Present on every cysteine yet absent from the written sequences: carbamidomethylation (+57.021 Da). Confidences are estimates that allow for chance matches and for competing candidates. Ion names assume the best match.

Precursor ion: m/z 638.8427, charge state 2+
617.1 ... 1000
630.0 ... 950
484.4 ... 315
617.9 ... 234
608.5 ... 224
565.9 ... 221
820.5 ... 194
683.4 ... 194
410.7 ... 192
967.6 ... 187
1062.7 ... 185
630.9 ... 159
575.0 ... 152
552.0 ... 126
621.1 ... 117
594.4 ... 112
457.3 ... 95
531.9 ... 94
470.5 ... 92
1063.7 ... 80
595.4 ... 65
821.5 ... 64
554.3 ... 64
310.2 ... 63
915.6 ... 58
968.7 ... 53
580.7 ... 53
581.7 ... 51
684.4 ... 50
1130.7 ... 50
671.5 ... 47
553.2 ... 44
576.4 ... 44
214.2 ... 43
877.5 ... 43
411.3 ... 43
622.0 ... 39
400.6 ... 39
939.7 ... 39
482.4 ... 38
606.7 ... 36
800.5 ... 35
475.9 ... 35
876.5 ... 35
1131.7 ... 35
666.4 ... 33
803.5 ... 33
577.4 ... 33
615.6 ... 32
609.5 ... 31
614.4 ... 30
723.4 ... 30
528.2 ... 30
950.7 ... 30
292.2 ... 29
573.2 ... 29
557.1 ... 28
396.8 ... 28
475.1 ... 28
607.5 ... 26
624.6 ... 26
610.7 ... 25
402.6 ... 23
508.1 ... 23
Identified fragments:
* 310.2 = y2
* 457.3 = y3
* 594.4 = y4
* 723.4 = y5
* 554.3 = b4
* 683.4 = b5
* 820.5 = b6
* 967.6 = b7
* 484.4 = b7++
* 1130.7 = b8
* 565.9 = b8++
* 292.2 = y2-H2O
* 552.0 = y8-H2O++
* 666.4 = b5-NH3
* 803.5 = b6-NH3
* 630.0 = precursor-H2O++
* 684.4 = b5 isotope
* 821.5 = b6 isotope
* 968.7 = b7 isotope
* 1131.7 = b8 isotope
Ranked matches: {"(carb)-LRQIEHFYK": 0.80}

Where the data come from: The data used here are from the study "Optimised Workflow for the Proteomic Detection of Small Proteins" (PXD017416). Sample source (organism): Bacillus subtilis subsp. subtilis str. 168. Proteolysis was carried out with trypsin. Fragmented by CID. Expect fragment mass errors of up to 0.5 m/z.